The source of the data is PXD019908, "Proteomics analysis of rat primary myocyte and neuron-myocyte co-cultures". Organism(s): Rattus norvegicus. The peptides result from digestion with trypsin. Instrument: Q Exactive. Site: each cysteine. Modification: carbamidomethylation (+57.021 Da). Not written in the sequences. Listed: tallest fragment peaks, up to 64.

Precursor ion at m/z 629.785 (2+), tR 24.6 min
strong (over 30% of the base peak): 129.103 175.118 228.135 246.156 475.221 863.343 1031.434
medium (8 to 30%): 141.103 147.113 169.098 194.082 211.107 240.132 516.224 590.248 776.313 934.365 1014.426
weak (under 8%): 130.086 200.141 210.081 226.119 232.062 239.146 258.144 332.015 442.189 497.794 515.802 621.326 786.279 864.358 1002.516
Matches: {"VQPASGEN[Deamidated]GGDAR": "99%"}
PTMs: deamidation on N8; Chemical formula: C49H79N17O22; Monoisotopic mass: 1257.5586 Da; Backbone bonds with an ion: 7 of 12; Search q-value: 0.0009; From protein: Oxysterol-binding protein (Osbp, D4A9D8); Species: Rattus norvegicus; Order not shown by the fragments: V1-Q2, P3-A4, G6-E7, G9-D11
Peak assignments:
- 141.103: PA-CO internal
- 169.098: PA internal
- 175.118: y(1)
- 200.141: a(2)
- 211.107: b(2)-NH3
- 226.119: QP internal
- 228.135: b(2)
- 246.156: y(2)
- 442.189: PASGE internal
- 475.221: y(5)
- 516.224: y(11)++
- 590.248: y(6)
- 776.313: y(8)
- 863.343: y(9)
- 1014.426: y(11)-NH3
- 1031.434: y(11)